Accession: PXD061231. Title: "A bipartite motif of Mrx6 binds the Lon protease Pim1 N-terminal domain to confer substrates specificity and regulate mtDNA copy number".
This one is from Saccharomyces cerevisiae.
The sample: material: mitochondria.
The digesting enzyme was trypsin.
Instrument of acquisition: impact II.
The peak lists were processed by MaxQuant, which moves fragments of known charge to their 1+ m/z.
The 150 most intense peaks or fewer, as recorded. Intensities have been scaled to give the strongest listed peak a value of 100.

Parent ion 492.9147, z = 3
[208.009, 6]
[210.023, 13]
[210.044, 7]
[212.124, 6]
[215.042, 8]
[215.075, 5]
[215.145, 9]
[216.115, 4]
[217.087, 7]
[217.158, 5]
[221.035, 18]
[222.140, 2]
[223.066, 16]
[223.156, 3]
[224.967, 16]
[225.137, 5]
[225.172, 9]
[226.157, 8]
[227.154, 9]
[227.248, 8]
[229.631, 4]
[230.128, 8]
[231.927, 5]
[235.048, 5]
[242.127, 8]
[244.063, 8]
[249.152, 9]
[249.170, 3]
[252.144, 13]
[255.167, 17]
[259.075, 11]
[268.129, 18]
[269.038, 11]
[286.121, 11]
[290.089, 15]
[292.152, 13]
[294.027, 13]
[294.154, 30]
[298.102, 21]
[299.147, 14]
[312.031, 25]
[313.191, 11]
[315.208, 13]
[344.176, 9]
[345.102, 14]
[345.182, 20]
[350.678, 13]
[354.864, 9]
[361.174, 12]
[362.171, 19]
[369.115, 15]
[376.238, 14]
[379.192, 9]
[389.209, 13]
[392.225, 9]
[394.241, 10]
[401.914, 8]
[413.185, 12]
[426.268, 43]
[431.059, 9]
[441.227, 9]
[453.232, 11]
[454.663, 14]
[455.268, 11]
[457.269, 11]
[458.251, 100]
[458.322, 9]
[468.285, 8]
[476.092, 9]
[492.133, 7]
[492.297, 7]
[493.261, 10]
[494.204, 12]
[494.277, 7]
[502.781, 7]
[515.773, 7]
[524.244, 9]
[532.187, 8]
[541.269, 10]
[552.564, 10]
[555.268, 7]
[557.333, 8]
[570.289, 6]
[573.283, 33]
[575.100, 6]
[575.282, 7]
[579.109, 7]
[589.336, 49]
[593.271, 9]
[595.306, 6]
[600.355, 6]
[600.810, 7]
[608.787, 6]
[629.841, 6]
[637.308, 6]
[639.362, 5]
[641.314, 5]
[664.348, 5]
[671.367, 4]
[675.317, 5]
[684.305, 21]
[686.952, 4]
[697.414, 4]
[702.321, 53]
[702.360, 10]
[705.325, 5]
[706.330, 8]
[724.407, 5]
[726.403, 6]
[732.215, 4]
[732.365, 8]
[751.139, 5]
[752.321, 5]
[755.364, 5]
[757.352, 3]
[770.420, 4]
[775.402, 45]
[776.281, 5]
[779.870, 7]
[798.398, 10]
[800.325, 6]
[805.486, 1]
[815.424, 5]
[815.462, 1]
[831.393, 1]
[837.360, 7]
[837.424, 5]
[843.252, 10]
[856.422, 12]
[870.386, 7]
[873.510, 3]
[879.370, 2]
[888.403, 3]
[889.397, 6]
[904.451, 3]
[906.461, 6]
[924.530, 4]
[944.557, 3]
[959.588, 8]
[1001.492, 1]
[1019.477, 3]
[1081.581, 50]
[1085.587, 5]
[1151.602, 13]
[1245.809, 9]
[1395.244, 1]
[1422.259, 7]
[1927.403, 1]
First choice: KPSIYWEDPWR, 0.99
Modified residues: none
Theoretical neutral mass: 1475.7197 Da
Bonds covered: 7 of 10
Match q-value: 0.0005
Measured neutral mass: 1475.722 Da
Order not shown by the fragments: K1-P2, P9-R11
Peak labels: 226.16 b2, 229.63 y3++, 313.19 b3, 344.18 y2-NH3, 426.27 b4, 441.23 y3-NH3, 458.25 y3, 555.27 y4-H2O, 573.28 y4, 589.34 b5, 684.31 y5-H2O, 702.32 y5, 775.40 b6, 870.39 y6-H2O, 888.40 y6, 904.45 b7, 1001.49 b8-H2O, 1019.48 b8